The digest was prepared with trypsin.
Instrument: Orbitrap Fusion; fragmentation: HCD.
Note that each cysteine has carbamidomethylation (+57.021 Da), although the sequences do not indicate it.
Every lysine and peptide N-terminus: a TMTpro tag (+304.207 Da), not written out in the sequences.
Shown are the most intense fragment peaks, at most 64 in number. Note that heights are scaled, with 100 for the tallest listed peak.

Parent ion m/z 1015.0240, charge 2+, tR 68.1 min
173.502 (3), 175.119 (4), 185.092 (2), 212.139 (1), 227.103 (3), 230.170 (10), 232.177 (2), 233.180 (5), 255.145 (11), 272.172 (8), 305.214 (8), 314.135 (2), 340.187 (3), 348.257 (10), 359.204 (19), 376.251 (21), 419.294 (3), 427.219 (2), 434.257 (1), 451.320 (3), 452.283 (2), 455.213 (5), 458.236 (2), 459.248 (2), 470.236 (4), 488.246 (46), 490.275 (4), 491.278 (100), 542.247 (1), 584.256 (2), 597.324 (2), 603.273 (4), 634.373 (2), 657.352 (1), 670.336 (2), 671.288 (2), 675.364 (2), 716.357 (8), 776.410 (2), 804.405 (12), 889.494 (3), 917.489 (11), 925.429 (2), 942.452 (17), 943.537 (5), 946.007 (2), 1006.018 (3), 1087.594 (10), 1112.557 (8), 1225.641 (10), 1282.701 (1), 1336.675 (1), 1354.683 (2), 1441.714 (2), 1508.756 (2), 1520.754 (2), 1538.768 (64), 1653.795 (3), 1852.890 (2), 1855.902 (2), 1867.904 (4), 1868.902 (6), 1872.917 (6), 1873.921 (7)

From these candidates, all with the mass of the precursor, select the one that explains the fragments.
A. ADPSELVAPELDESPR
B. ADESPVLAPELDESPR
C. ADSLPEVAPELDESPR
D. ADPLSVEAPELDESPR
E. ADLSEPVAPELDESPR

ADPSELVAPELDESPR, labeled A. The matched b and y ions number 19 for A, 14 for B, 14 for C, 13 for D and 14 for E.

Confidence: very strong
What each peak is: {"175.119": "y1+", "185.092": "int(PS)", "227.103": "int(PE)", "255.145": "y2-NH3+", "272.172": "y2+", "305.214": "whole tag", "314.135": "int(PSE)", "340.187": "int(PEL)", "348.257": "a1+", "359.204": "y3+", "376.251": "b1+", "427.219": "int(PSEL)", "455.213": "int(PELD)", "470.236": "y4-H2O+", "488.246": "y4+", "491.278": "b2+", "584.256": "int(PELDE)", "597.324": "int(PSELVA)", "603.273": "y5+", "657.352": "b4-H2O+", "671.288": "int(PELDES)", "675.364": "b4+", "716.357": "y6+", "776.410": "a5+", "804.405": "b5+", "889.494": "a6+", "917.489": "b6+", "925.429": "y8-NH3+", "942.452": "y8+", "1006.018": "p-H2O++", "1087.594": "b8+", "1112.557": "y10+", "1225.641": "y11+", "1336.675": "y12-H2O+", "1354.683": "y12+", "1441.714": "y13+", "1520.754": "y14-H2O+", "1538.768": "y14+", "1653.795": "y15+"}